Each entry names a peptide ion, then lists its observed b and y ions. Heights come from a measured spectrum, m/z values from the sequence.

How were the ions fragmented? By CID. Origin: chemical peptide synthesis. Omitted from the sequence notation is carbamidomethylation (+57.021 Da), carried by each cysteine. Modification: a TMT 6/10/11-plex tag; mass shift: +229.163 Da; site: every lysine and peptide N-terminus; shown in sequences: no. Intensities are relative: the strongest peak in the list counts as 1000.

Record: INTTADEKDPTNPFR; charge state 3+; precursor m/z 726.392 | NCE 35
```text
343.254;120 <b1>
419.240;100 <y3>
457.297;80 <b2>
533.283;30 <y4>
558.345;60 <b3>
602.338;490 <y8^2>
634.331;10 <y5>
659.393;90 <b4>
666.859;1000 <y9^2>
730.430;20 <b5>
731.383;640 <y6>
759.891;30 <y11^2>
810.415;20 <y12^2>
822.946;40 <b11^2>
845.457;660 <b6>
846.410;320 <y7>
860.939;50 <y13^2>
879.967;280 <b12^2>
917.960;160 <y14^2>
928.494;30 <b13^2>
974.499;220 <b7>
1002.028;130 <b14^2>
```

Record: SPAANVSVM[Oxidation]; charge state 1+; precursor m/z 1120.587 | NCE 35
```text
317.202;20 <b1>
485.292;80 <b3>
556.329;140 <b4>
670.372;420 <b5>
769.441;740 <b6>
804.392;250 <y8>
856.473;550 <b7>
955.541;1000 <b8>
```

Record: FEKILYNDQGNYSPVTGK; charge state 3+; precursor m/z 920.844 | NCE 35
```text
365.737;20 <y5^2>
376.276;50 <y1>
377.239;20 <b1>
409.253;10 <y6^2>
432.273;40 <b3^2>
433.297;100 <y2>
488.815;60 <b4^2>
506.281;40 <b2>
534.345;180 <y3>
545.357;130 <b5^2>
626.889;100 <b6^2>
633.413;40 <y4>
683.910;90 <b7^2>
730.466;770 <y5>
741.424;1000 <b8^2>
805.453;260 <b9^2>
817.498;390 <y6>
833.964;70 <b10^2>
836.412;10 <y13^2>
863.539;40 <b3>
890.985;440 <b11^2>
892.954;20 <y14^2>
949.497;30 <y15^2>
972.517;300 <b12^2>
976.623;50 <b4>
980.561;120 <y7>
1016.033;390 <b13^2>
1064.559;20 <b14^2>
1089.707;70 <b5>
1094.604;40 <y8>
1114.094;60 <b15^2>
1128.125;40 <y16^2>
1151.626;110 <y9>
1164.617;50 <b16^2>
1192.647;40 <y17^2>
1252.771;60 <b6>
1279.684;160 <y10>
1366.813;30 <b7>
1394.711;20 <y11>
1481.840;50 <b8>
1508.754;30 <y12>
1609.899;20 <b9>
1666.921;10 <b10>
1671.818;30 <y13>
1784.902;10 <y14>
1944.027;10 <b12>
```

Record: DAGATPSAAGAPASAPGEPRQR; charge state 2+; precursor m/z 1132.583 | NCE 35
```text
544.293;20 <b4>
556.331;120 <y4>
645.341;30 <b5>
810.416;20 <y17^2>
839.448;20 <y7>
900.462;10 <b8>
924.969;20 <y20^2>
960.488;1000 <y21^2>
971.500;20 <b9>
1028.521;10 <b10>
1045.527;30 <b21^2>
1099.558;70 <b11>
1165.607;20 <y11>
1267.648;10 <b13>
1293.666;20 <y13>
1354.680;10 <b14>
1364.703;20 <y14>
1425.717;40 <b15>
1619.825;20 <y17>
1708.834;110 <b18>
```

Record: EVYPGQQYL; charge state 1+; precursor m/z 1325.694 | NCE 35
```text
458.281;280 <b2>
621.345;1000 <b3>
705.357;790 <y6>
718.397;50 <b4>
775.419;100 <b5>
868.420;430 <y7>
903.477;480 <b6>
967.488;30 <y8>
1031.536;640 <b7>
1194.599;700 <b8>
```

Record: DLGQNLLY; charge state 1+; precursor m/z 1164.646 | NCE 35
```text
345.197;100 <b1>
458.281;120 <b2>
515.303;100 <b3>
643.361;300 <b4>
757.404;720 <b5>
820.456;20 <y7>
870.488;1000 <b6>
983.572;780 <b7>
```